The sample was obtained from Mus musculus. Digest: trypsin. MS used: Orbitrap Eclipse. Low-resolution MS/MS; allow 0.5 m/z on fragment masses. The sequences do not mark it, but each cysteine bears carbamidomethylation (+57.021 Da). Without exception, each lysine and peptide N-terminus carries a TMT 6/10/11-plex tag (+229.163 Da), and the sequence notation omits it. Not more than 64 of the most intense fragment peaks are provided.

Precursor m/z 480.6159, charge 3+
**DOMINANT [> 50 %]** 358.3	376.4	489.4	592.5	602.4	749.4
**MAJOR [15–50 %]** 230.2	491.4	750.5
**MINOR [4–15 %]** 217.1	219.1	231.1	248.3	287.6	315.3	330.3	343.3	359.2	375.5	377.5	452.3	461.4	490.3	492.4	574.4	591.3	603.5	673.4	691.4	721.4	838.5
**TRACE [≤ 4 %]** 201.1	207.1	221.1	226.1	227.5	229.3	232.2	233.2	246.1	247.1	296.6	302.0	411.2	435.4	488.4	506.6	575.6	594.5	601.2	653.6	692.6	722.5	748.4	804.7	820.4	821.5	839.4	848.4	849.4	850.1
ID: QMIFVTDK
Confidence: firm, 99%
Modified residues: only the fixed ones; Explained intensity: 80%; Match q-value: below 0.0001; Protein match: Zymogen granule membrane protein 16 (Zg16, Q8K0C5); Location: 107-114; Precursor neutral mass: 1438.826 Da; Residues whose order the peaks leave open: none
Identified fragments:
m/z 330.3: a1
m/z 358.3: b1
m/z 359.2: b1 M+1
m/z 376.4: y1
m/z 377.5: y1 M+1
m/z 461.4: a2
m/z 489.4: b2
m/z 490.3: b2 M+1
m/z 491.4: y2
m/z 492.4: y2 M+1
m/z 574.4: a3 or y3-H2O
m/z 592.5: y3
m/z 602.4: b3
m/z 603.5: b3 M+1
m/z 691.4: y4
m/z 692.6: y4 M+1
m/z 749.4: b4
m/z 750.5: b4 M+1
m/z 838.5: y5
m/z 839.4: y5 M+1